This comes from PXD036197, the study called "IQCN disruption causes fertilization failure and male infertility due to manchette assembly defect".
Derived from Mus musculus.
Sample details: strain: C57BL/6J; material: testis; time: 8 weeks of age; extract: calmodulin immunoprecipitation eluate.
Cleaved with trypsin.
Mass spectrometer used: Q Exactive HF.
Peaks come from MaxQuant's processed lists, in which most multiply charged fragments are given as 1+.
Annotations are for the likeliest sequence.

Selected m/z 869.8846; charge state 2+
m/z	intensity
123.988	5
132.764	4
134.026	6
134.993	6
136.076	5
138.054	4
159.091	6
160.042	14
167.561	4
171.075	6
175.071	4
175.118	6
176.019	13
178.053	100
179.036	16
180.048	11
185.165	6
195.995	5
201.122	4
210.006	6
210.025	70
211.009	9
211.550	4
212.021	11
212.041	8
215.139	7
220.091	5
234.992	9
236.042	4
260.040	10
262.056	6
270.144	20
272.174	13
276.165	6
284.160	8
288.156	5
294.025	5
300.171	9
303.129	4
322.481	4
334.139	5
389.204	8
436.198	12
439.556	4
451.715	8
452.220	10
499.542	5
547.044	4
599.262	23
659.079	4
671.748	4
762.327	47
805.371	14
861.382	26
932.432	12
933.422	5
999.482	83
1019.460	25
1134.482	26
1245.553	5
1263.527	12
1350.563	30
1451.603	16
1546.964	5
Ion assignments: y1+ +R (175.118); y2+ +T (276.165); y3+ +C(+57.02) (436.198); y4+ +Y (599.262); y5+ +Y (762.327); y6+ +V (861.382); y7+ +A (932.432); y8+ +S (1019.460); y9+ +D (1134.482); y10+ +E (1263.527); y11+ +S (1350.563); y12+ +T (1451.603); b2+ +SS (175.071); b3+ +L (288.156); b4+ +T (389.204); b3-H2O+ (270.144); imm. Y (136.076)
Shortlist:
- SSLTSEDSAVYYC(+57.02)TR [high, 99%]
Elemental formula: C72H111N19O29S
Precursor error: +1.8 ppm
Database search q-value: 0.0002
Precursor neutral mass: 1737.755 Da
Order not fixed by the main ion series: none